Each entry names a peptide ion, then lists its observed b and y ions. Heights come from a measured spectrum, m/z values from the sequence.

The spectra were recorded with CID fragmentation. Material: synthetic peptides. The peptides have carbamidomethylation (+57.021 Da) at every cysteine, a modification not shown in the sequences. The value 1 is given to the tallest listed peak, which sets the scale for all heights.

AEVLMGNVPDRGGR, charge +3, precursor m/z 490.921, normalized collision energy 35
<pre>
145.085 ... 0.01 <y3^2>;
175.119 ... 0.01 <y1>;
201.087 ... 0.18 <b2>;
223.135 ... 0.01 <y4^2>;
232.140 ... 0.01 <y2>;
280.649 ... 0.01 <y5^2>;
289.162 ... 0.01 <y3>;
300.155 ... 0.15 <b3>;
329.175 ... 0.06 <y6^2>;
413.239 ... 0.13 <b4>;
435.731 ... 0.04 <y8^2>;
445.263 ... 0.02 <y4>;
464.241 ... 0.36 <y9^2>;
529.762 ... 0.38 <y10^2>;
544.280 ... 0.15 <b5>;
560.290 ... 0.01 <y5>;
586.304 ... 0.78 <y11^2>;
591.800 ... 0.01 <b11^2>;
601.301 ... 0.01 <b6>;
620.311 ... 0.01 <b12^2>;
635.838 ... 1.00 <y12^2>;
657.343 ... 0.01 <y6>;
700.359 ... 0.01 <y13^2>;
715.344 ... 0.01 <b7>;
756.411 ... 0.01 <y7>;
814.413 ... 0.02 <b8>;
870.454 ... 0.01 <y8>;
911.466 ... 0.01 <b9>;
1058.516 ... 0.01 <y10>
</pre>

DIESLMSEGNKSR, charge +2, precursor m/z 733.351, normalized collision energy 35
<pre>
229.118 ... 0.06 <b2>;
262.151 ... 0.08 <y2>;
358.161 ... 0.05 <b3>;
389.196 ... 0.02 <y7^2>;
390.246 ... 0.05 <y3>;
445.193 ... 0.11 <b4>;
454.716 ... 0.05 <y8^2>;
504.289 ... 0.04 <y4>;
511.258 ... 0.06 <y9^2>;
554.774 ... 0.57 <y10^2>;
558.277 ... 0.11 <b5>;
561.310 ... 0.46 <y5>;
619.296 ... 0.40 <y11^2>;
646.295 ... 0.03 <b12^2>;
675.838 ... 0.96 <y12^2>;
689.317 ... 0.12 <b6>;
690.353 ... 0.36 <y6>;
776.349 ... 0.06 <b7>;
777.385 ... 0.92 <y7>;
905.392 ... 0.02 <b8>;
908.425 ... 1.00 <y8>;
962.414 ... 0.01 <b9>;
1021.510 ... 0.24 <y9>;
1076.456 ... 0.02 <b10>;
1108.542 ... 0.31 <y10>;
1204.551 ... 0.02 <b11>;
1237.584 ... 0.12 <y11>;
1291.583 ... 0.06 <b12>;
1350.668 ... 0.01 <y12>
</pre>

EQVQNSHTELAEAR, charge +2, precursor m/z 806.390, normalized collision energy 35
<pre>
246.156 ... 0.25 <y2>;
258.108 ... 0.04 <b2>;
357.177 ... 0.04 <b3>;
375.199 ... 0.15 <y3>;
395.209 ... 0.01 <y7^2>;
412.188 ... 0.01 <b7^2>;
446.236 ... 0.24 <y4>;
462.712 ... 0.01 <b8^2>;
463.738 ... 0.04 <y8^2>;
485.235 ... 0.02 <b4>;
507.254 ... 0.02 <y9^2>;
527.233 ... 0.01 <b9^2>;
559.320 ... 0.36 <y5>;
564.276 ... 0.06 <y10^2>;
599.278 ... 0.02 <b5>;
628.305 ... 0.19 <y11^2>;
677.839 ... 0.62 <y12^2>;
683.815 ... 0.02 <b12^2>;
686.310 ... 0.04 <b6>;
688.362 ... 0.26 <y6>;
719.334 ... 0.01 <b13^2>;
741.868 ... 0.16 <y13^2>;
789.410 ... 1.00 <y7>;
823.369 ... 0.08 <b7>;
924.417 ... 0.10 <b8>;
926.469 ... 0.53 <y8>;
1013.501 ... 0.49 <y9>;
1053.460 ... 0.14 <b9>;
1127.544 ... 0.63 <y10>;
1166.544 ... 0.13 <b10>;
1237.581 ... 0.14 <b11>;
1255.603 ... 0.29 <y11>;
1354.671 ... 0.12 <y12>;
1366.623 ... 0.27 <b12>;
1437.661 ... 0.09 <b13>
</pre>

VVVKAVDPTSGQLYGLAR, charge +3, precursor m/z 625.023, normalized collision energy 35
<pre>
175.119 ... 0.01 <y1>;
199.144 ... 0.03 <b2>;
246.156 ... 0.13 <y2>;
249.176 ... 0.01 <b5^2>;
290.166 ... 0.01 <y5^2>;
298.213 ... 0.02 <b3>;
346.708 ... 0.04 <y6^2>;
356.224 ... 0.01 <b7^2>;
359.240 ... 0.09 <y3>;
404.750 ... 0.02 <b8^2>;
410.737 ... 0.04 <y7^2>;
416.262 ... 0.59 <y4>;
426.307 ... 0.03 <b4>;
439.248 ... 0.04 <y8^2>;
455.274 ... 0.06 <b9^2>;
482.764 ... 0.13 <y9^2>;
497.345 ... 0.03 <b5>;
498.790 ... 0.02 <b10^2>;
527.301 ... 0.04 <b11^2>;
533.288 ... 0.02 <y10^2>;
579.325 ... 1.00 <y5>;
581.814 ... 0.16 <y11^2>;
591.330 ... 0.38 <b12^2>;
596.413 ... 0.22 <b6>;
639.328 ... 0.18 <y12^2>;
647.872 ... 1.00 <b13^2>;
688.862 ... 0.01 <y13^2>;
692.409 ... 0.31 <y6>;
711.440 ... 0.20 <b7>;
724.381 ... 0.02 <y14^2>;
729.404 ... 0.56 <b14^2>;
757.914 ... 0.15 <b15^2>;
788.428 ... 0.03 <y15^2>;
808.493 ... 0.02 <b8>;
814.456 ... 0.36 <b16^2>;
820.468 ... 0.10 <y7>;
837.962 ... 0.05 <y16^2>;
849.975 ... 0.20 <b17^2>;
877.489 ... 0.12 <y8>;
887.497 ... 0.17 <y17^2>;
909.540 ... 0.11 <b9>;
964.521 ... 0.09 <y9>;
996.572 ... 0.06 <b10>;
1053.594 ... 0.04 <b11>;
1065.569 ... 0.01 <y10>;
1162.621 ... 0.01 <y11>;
1181.652 ... 0.05 <b12>;
1294.737 ... 0.01 <b13>;
1514.821 ... 0.01 <b15>
</pre>

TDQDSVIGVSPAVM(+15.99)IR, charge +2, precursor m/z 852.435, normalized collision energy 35
<pre>
288.203 ... 0.01 <y2>;
444.752 ... 0.01 <y8^2>;
473.263 ... 0.01 <y9^2>;
529.805 ... 0.01 <y10^2>;
534.307 ... 0.02 <y4>;
547.199 ... 0.01 <b5>;
579.339 ... 0.01 <y11^2>;
605.344 ... 0.01 <y5>;
680.369 ... 0.01 <y13^2>;
702.397 ... 0.40 <y6>;
744.398 ... 0.01 <y14^2>;
789.429 ... 1.00 <y7>;
816.373 ... 0.06 <b8>;
888.497 ... 0.13 <y8>;
915.442 ... 0.41 <b9>;
945.519 ... 0.62 <y9>;
1002.474 ... 0.18 <b10>;
1058.603 ... 0.40 <y10>;
1099.527 ... 0.01 <b11>;
1157.671 ... 0.03 <y11>;
1170.564 ... 0.01 <b12>;
1244.703 ... 0.02 <y12>;
1269.632 ... 0.05 <b13>;
1359.730 ... 0.01 <y13>;
1416.667 ... 0.01 <b14>;
1487.789 ... 0.01 <y14>;
1529.752 ... 0.01 <b15>
</pre>

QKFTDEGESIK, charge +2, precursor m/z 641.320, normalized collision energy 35
<pre>
257.161 ... 0.04 <b2>;
260.197 ... 0.02 <y2>;
267.150 ... 0.01 <y5^2>;
331.671 ... 0.01 <y6^2>;
347.229 ... 0.13 <y3>;
375.177 ... 0.01 <b6^2>;
389.185 ... 0.01 <y7^2>;
403.688 ... 0.01 <b7^2>;
404.229 ... 0.11 <b3>;
468.209 ... 0.01 <b8^2>;
476.271 ... 0.03 <y4>;
505.277 ... 0.02 <b4>;
513.243 ... 0.04 <y9^2>;
533.293 ... 0.20 <y5>;
568.267 ... 0.07 <b10^2>;
577.290 ... 0.16 <y10^2>;
620.304 ... 0.32 <b5>;
662.336 ... 0.81 <y6>;
749.346 ... 0.02 <b6>;
777.362 ... 0.22 <y7>;
806.368 ... 0.01 <b7>;
878.410 ... 0.41 <y8>;
935.411 ... 0.05 <b8>;
1022.443 ... 0.02 <b9>;
1025.479 ... 1.00 <y9>;
1135.527 ... 0.07 <b10>;
1153.573 ... 0.03 <y10>
</pre>

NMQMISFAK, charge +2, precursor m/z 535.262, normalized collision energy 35
<pre>
218.150 ... 0.18 <y2>;
226.629 ... 0.01 <y4^2>;
246.091 ... 0.17 <b2>;
283.171 ... 0.01 <y5^2>;
365.218 ... 0.10 <y3>;
374.149 ... 0.17 <b3>;
412.720 ... 0.06 <y7^2>;
452.250 ... 0.38 <y4>;
478.241 ... 0.21 <y8^2>;
505.190 ... 0.13 <b4>;
565.334 ... 0.22 <y5>;
618.274 ... 0.17 <b5>;
696.375 ... 0.49 <y6>;
705.306 ... 0.06 <b6>;
824.433 ... 1.00 <y7>;
852.374 ... 0.01 <b7>;
923.411 ... 0.05 <b8>;
955.474 ... 0.01 <y8>
</pre>

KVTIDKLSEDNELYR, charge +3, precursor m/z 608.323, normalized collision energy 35
<pre>
175.119 ... 0.03 <y1>;
226.137 ... 0.02 <y3^2>;
228.171 ... 0.02 <b2>;
279.168 ... 0.01 <b5^2>;
329.218 ... 0.03 <b3>;
338.182 ... 0.07 <y2>;
343.216 ... 0.01 <b6^2>;
347.680 ... 0.01 <y5^2>;
399.758 ... 0.02 <b7^2>;
405.193 ... 0.01 <y6^2>;
442.302 ... 0.02 <b4>;
443.274 ... 0.03 <b8^2>;
451.266 ... 0.09 <y3>;
469.714 ... 0.03 <y7^2>;
513.230 ... 0.04 <y8^2>;
557.329 ... 0.08 <b5>;
565.309 ... 0.13 <b10^2>;
580.309 ... 0.21 <y4>;
622.330 ... 0.02 <b11^2>;
633.820 ... 0.07 <y10^2>;
685.424 ... 0.04 <b6>;
686.851 ... 0.04 <b12^2>;
691.333 ... 0.11 <y11^2>;
694.352 ... 0.16 <y5>;
743.393 ... 0.03 <b13^2>;
747.875 ... 0.12 <y12^2>;
798.399 ... 1.00 <y13^2>;
798.508 ... 1.00 <b7>;
809.379 ... 0.10 <y6>;
847.933 ... 0.81 <y14^2>;
885.540 ... 0.01 <b8>;
938.421 ... 0.06 <y7>;
1014.583 ... 0.01 <b9>;
1025.453 ... 0.12 <y8>;
1129.610 ... 0.01 <b10>;
1138.537 ... 0.05 <y9>;
1243.653 ... 0.01 <b11>;
1266.632 ... 0.01 <y10>;
1381.659 ... 0.01 <y11>;
1494.743 ... 0.01 <y12>
</pre>

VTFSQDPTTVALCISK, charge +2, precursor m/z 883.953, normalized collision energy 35
<pre>
347.229 ... 0.03 <y3>;
348.192 ... 0.01 <b3>;
435.224 ... 0.03 <b4>;
446.252 ... 0.01 <y8^2>;
507.260 ... 0.21 <y4>;
545.302 ... 0.05 <y10^2>;
563.282 ... 0.06 <b5>;
602.816 ... 0.01 <y11^2>;
620.344 ... 0.15 <y5>;
666.845 ... 0.03 <y12^2>;
678.309 ... 0.27 <b6>;
691.381 ... 0.51 <y6>;
710.361 ... 0.04 <y13^2>;
775.362 ... 0.08 <b7>;
783.895 ... 0.34 <y14^2>;
790.449 ... 0.13 <y7>;
834.419 ... 0.05 <y15^2>;
876.410 ... 0.01 <b8>;
891.497 ... 0.04 <y8>;
977.457 ... 0.05 <b9>;
992.544 ... 0.04 <y9>;
1076.526 ... 0.16 <b10>;
1089.597 ... 1.00 <y10>;
1147.563 ... 0.05 <b11>;
1204.624 ... 0.52 <y11>;
1260.647 ... 0.08 <b12>;
1332.683 ... 0.11 <y12>;
1419.715 ... 0.12 <y13>;
1420.678 ... 0.08 <b13>;
1533.762 ... 0.04 <b14>;
1566.783 ... 0.02 <y14>;
1620.794 ... 0.01 <b15>;
1667.831 ... 0.01 <y15>
</pre>

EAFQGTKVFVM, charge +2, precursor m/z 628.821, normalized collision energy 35
<pre>
201.087 ... 0.02 <b2>;
249.127 ... 0.19 <y2>;
348.155 ... 0.04 <b3>;
391.217 ... 0.01 <y7^2>;
396.195 ... 0.07 <y3>;
431.227 ... 0.03 <b8^2>;
455.247 ... 0.03 <y8^2>;
476.214 ... 0.09 <b4>;
495.264 ... 0.23 <y4>;
504.761 ... 0.24 <b9^2>;
528.781 ... 0.23 <y9^2>;
533.235 ... 0.05 <b5>;
554.295 ... 1.00 <b10^2>;
564.299 ... 0.05 <y10^2>;
623.359 ... 0.01 <y5>;
634.283 ... 0.15 <b6>;
724.406 ... 0.05 <y6>;
762.378 ... 0.11 <b7>;
781.428 ... 0.24 <y7>;
861.446 ... 0.19 <b8>;
909.486 ... 0.10 <y8>;
1008.515 ... 0.41 <b9>;
1056.555 ... 0.02 <y9>;
1107.583 ... 0.30 <b10>
</pre>

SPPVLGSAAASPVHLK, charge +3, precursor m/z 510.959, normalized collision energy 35
<pre>
147.113 ... 0.01 <y1>;
185.092 ... 0.11 <b2>;
199.132 ... 0.01 <y3^2>;
248.666 ... 0.01 <y4^2>;
260.197 ... 0.01 <y2>;
282.145 ... 0.01 <b3>;
297.192 ... 0.03 <y5^2>;
340.708 ... 0.05 <y6^2>;
376.227 ... 0.02 <y7^2>;
381.213 ... 0.02 <b4>;
397.256 ... 0.01 <y3>;
447.264 ... 0.02 <y9^2>;
494.297 ... 0.06 <b5>;
496.324 ... 0.02 <y4>;
519.291 ... 0.05 <y11^2>;
551.319 ... 0.01 <b6>;
593.377 ... 0.12 <y5>;
625.367 ... 0.04 <y13^2>;
636.341 ... 0.02 <b14^2>;
638.351 ... 0.01 <b7>;
673.893 ... 1.00 <y14^2>;
680.409 ... 0.10 <y6>;
692.883 ... 0.02 <b15^2>;
709.388 ... 0.17 <b8>;
722.420 ... 0.01 <y15^2>;
751.446 ... 0.06 <y7>;
780.425 ... 0.04 <b9>;
822.483 ... 0.02 <y8>;
851.462 ... 0.02 <b10>;
893.520 ... 0.01 <y9>;
938.494 ... 0.01 <b11>;
980.552 ... 0.01 <y10>;
1037.574 ... 0.01 <y11>;
1134.615 ... 0.01 <b13>;
1150.658 ... 0.01 <y12>;
1271.674 ... 0.01 <b14>
</pre>

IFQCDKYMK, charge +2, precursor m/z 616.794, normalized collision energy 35
<pre>
261.160 ... 0.11 <b2>;
278.153 ... 0.07 <y2>;
285.159 ... 0.01 <y4^2>;
389.218 ... 0.08 <b3>;
441.217 ... 0.14 <y3>;
478.221 ... 0.62 <b7^2>;
486.717 ... 0.19 <y7^2>;
549.249 ... 0.04 <b4>;
560.252 ... 1.00 <y8^2>;
569.312 ... 0.32 <y4>;
664.276 ... 0.16 <b5>;
684.339 ... 0.11 <y5>;
792.371 ... 0.05 <b6>;
844.369 ... 0.46 <y6>;
955.434 ... 0.34 <b7>;
972.428 ... 0.48 <y7>;
1086.475 ... 0.26 <b8>;
1119.496 ... 0.05 <y8>
</pre>